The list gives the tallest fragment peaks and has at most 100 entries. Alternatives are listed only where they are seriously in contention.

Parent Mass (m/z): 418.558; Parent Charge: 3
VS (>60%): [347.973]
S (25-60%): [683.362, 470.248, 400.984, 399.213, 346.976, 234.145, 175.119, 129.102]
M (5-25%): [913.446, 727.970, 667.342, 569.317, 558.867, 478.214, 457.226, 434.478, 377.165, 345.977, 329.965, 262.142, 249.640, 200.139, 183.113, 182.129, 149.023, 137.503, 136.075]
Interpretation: QIVTENVAHSR [85%]
Mods: none
Theoretical neutral mass: 1252.6524 Da
Cleavages seen: 6 of 10
Neutral mass: 1252.652 Da
Order taken from the database: Q1-V3, T4-E5, H9-S10
Assignments:
175.119	y1
399.213	y3
470.248	y4
569.317	y5
683.362	y6
913.446	y8
457.226	y8++
667.342	b6-H2O

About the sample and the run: Species in the dataset: Spodoptera frugiperda and Trichoplusia ni. The proteins were cleaved with trypsin. Note that fragments of known charge are reported as if singly charged.